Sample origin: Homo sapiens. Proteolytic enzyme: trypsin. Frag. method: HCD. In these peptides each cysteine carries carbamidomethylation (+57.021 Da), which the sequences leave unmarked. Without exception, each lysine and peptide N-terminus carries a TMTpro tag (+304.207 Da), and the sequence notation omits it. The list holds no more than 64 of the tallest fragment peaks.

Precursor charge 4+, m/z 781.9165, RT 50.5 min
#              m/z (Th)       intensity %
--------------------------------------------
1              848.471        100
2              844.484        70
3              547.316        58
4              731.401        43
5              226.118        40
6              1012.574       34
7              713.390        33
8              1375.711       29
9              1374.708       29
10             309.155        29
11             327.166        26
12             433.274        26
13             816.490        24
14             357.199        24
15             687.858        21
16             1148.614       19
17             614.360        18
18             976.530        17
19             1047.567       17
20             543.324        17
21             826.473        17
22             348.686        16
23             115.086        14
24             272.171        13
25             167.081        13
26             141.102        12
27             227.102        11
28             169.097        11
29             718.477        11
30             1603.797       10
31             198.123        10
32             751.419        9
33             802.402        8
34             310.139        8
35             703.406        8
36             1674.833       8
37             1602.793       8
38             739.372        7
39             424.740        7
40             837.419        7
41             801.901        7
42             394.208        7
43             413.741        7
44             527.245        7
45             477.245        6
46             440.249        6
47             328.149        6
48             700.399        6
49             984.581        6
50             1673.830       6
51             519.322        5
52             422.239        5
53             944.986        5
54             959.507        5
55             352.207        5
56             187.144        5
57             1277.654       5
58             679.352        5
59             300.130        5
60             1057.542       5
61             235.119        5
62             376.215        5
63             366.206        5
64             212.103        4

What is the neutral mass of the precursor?
That works out to 3123.637 Da: (m/z − 1.00728) × 4.

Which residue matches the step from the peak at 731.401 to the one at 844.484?
The observed gap, 113.083, agrees with the residue mass of leucine or isoleucine (L/I), 113.084.

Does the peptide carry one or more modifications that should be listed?
No modifications to list.

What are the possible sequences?
QNPSLPAPQTLAGGNPETAQPHAGTLPR (very strong)

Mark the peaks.
  141.102 int(PA-CO)
  169.097 int(PA)
  198.123 int(PQ-CO)
  212.103 int(NP)
  226.118 int(PQ)
  227.102 int(PE)
  235.119 int(PH)
  272.171 y2
  300.130 int(AGGN)
  309.155 int(PQT-H2O)
  310.139 int(PET-H2O)
  327.166 int(PQT)
  328.149 int(PET)
  376.215 y7 2+
  394.208 int(PAPQ)
  424.740 y8 2+
  433.274 b1
  440.249 int(PQTL)
  519.322 a2
  527.245 int(PETAQ)
  543.324 y5
  547.316 b2
  614.360 y6
  687.858 y13 2+
  703.406 a4
  713.390 b4-H2O
  731.401 b4
  751.419 y7
  801.901 y16 2+
  802.402 y16 2+ isotope
  816.490 a5
  826.473 b5-H2O
  837.419 y17 2+
  844.484 b5
  848.471 y8
  959.507 y9-NH3
  976.530 y9
  984.581 a7
  1012.574 b7
  1047.567 y10
  1148.614 y11
  1277.654 y12
  1374.708 y13
  1375.711 y13 isotope
  1602.793 y16
  1603.797 y16 isotope
  1673.830 y17
  1674.833 y17 isotope

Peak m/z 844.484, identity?
At m/z 844.484: b5, corresponding to the first 5 residues (QNPSL), charge 1+.

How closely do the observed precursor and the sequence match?
Against the calculated m/z of 781.9169, the error is -0.5 ppm.